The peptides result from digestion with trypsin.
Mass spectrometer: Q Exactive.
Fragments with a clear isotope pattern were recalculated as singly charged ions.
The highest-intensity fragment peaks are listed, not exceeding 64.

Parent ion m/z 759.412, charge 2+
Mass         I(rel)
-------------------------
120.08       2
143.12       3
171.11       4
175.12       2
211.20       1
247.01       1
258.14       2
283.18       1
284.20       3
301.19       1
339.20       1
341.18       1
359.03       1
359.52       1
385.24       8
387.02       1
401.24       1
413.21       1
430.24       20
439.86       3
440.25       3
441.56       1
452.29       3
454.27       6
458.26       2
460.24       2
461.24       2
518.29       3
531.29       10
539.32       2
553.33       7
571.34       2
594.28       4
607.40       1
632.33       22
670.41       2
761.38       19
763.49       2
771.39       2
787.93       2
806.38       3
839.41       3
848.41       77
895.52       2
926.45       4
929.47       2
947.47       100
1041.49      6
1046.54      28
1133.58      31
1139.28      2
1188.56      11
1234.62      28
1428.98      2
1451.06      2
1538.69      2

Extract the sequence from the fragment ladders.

The precursor ion at m/z 759.412 carries charge 2+, so its neutral mass is 1516.809 Da.

Start at 19.018 (water plus a proton) and follow the y series from the C-terminus:
y1 175.12: +156.10 = R
y? 430.24: +255.12 = unidentified residues
y? 531.29: +101.05 = T
y? 632.33: +101.04 = T
y? 761.38: +129.05 = E
y? 848.41: +87.03 = S
y? 947.47: +99.06 = V
y? 1046.54: +99.07 = V
y? 1133.58: +87.04 = S
y? 1234.62: +101.04 = T
Delta (MH+ - last y): 283.20 = unidentified residues

b series, reading in from the N-terminus, initial value a proton (1.007):
b2 171.11: +170.10 = a gap that may be A + V, or G + L/I (this step gives no order)
b3 284.20: +113.09 = L/I
b4 385.24: +101.04 = T
b6 571.34: +186.10 = a gap that may be S + V (this step gives no order)
b7 670.41: +99.07 = V

Combined: <gap 170.10>LTSVVSETT<gap 255.12>R. These steps give only the mass of each gap. Read L as L or I.

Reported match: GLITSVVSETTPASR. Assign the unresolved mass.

170.10 = GL (calculated 170.106)
255.12 = PAS (calculated 255.122)
Whole peptide: calculated 1516.810 Da, measured 1516.809.

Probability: 0.99
Annotation:
y9	947.47
y8	848.41
y11	1133.58
y12	1234.62
y10	1046.54
y6	632.33
y4	430.24
y7	761.38
y5	531.29
b4	385.24
b6-H2O	553.33
b5-H2O	454.27
b2	171.11
a2	143.12
b3	284.20
y1	175.12
b6	571.34
y9-H2O	929.47
b7	670.41
y4-NH3	413.21
internal ITSV	401.24